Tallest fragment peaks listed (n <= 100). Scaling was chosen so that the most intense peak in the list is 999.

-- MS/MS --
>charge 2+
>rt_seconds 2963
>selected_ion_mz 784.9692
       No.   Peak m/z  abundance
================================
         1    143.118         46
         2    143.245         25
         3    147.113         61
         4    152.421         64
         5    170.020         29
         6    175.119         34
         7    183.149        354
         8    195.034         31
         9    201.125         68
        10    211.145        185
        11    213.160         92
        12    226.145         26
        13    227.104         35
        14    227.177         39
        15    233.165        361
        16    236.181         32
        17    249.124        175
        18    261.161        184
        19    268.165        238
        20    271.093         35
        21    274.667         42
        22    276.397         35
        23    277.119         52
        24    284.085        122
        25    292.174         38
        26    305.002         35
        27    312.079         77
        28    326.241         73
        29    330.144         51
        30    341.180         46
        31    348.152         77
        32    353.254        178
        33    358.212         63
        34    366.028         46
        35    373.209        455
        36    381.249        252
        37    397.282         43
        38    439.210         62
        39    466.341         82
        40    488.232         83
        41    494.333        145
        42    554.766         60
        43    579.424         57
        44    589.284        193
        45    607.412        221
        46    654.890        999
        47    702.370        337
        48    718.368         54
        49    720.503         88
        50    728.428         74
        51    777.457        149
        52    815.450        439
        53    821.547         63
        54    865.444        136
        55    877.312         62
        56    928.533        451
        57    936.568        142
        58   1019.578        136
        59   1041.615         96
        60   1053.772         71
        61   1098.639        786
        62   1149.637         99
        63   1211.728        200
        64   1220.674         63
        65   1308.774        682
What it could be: {"LFPLGLLLITDPEK": "99%"}
Modified residues: none | Chemical formula: C76H125N15O20 | Calculated mass: 1567.9225 Da | Error: +0.8 ppm | Cleavages seen: 12 of 13 | Precursor neutral mass: 1567.924 Da
Peak annotations:
147.113 y(1)
183.149 internal-PL-28
211.145 internal-PL
227.104 internal-PE
227.177 internal-LL
233.165 a(2)
261.161 b(2)
268.165 internal-PLG
358.212 b(3)
373.209 y(3)
381.249 internal-PLGL
397.282 internal-LGLL
488.232 y(4)
494.333 internal-PLGLL
589.284 y(5)
654.890 y(12)(2+)
702.370 y(6)
728.428 y(13)(2+)
815.450 y(7)
928.533 y(8)
1041.615 y(9)
1098.639 y(10)
1211.728 y(11)
1308.774 y(12)

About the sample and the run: Taxon: Arabidopsis thaliana. Affinity purification coupled to mass spectrometry in Arabidopsis cell suspension cultures was used to define the composition of the outer kinetochore KMN complex in plants. DSN1, CSM1 (N- and C-terminal GSrhino fusions) and KNL1 (N-terminal fusion) served as baits, each purified in triplicate. Interactors were filtered against a large control AP-MS dataset of non-related baits. Recorded for this sample: material: cell suspension culture; extract: GSrhino affinity purification, on-bead digest. Proteolysis: trypsin. Instrument: Q Exactive.